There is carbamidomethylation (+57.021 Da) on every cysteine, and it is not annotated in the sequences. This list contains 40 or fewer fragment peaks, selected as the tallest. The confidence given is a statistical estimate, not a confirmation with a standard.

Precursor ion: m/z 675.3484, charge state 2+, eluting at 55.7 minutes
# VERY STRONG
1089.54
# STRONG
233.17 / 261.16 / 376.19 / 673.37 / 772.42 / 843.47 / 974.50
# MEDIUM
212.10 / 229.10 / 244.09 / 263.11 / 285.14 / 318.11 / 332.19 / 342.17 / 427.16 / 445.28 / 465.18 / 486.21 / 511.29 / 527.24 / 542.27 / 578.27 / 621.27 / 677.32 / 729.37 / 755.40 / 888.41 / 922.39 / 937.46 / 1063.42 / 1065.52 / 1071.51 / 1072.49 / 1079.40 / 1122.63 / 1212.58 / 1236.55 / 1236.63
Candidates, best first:
* IFDMAVNNLANK	0.99
Modified residues: none; Molecular formula: C59H96N16O18S; Theoretical neutral mass: 1348.6809 Da; Error: +1.0 ppm; Cleavages seen: 9 of 11; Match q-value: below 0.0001; From protein: 15-oxoprostaglandin 13-reductase (LOC110518336, A0A060XXQ6); Protein positions: 277-288; Organism: Oncorhynchus mykiss
Peak annotations: 332.19: y3+ +ANK, 445.28: y4+ +L, 673.37: y6+ +NN, 772.42: y7+ +V, 843.47: y8+ +A, 974.50: y9+ +M, 1236.63: y11+ +FD, 261.16: b2+ +IF, 376.19: b3+ +D, 578.27: b5+ +MA, 677.32: b6+ +V, 1089.54: b10+, 755.40: y7-NH3+, 1072.49: y10-NH3+, 1071.51: b10-H2O+, 233.17: a2+, 318.11: DMA internal

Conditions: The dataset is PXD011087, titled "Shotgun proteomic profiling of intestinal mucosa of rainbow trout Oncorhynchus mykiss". The sample originates from Oncorhynchus mykiss. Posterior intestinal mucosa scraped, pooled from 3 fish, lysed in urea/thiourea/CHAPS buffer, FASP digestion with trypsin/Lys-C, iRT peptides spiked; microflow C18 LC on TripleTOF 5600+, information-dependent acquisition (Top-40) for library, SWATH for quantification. Recorded for this sample: material: posterior intestinal mucosa; treatment: Yersinia ruckeri biotype 2 (A7959-11) bath exposure; time: 3 days post exposure; extract: FASP tryptic digest. Digestion enzyme: trypsin. Instrument: TripleTOF 5600.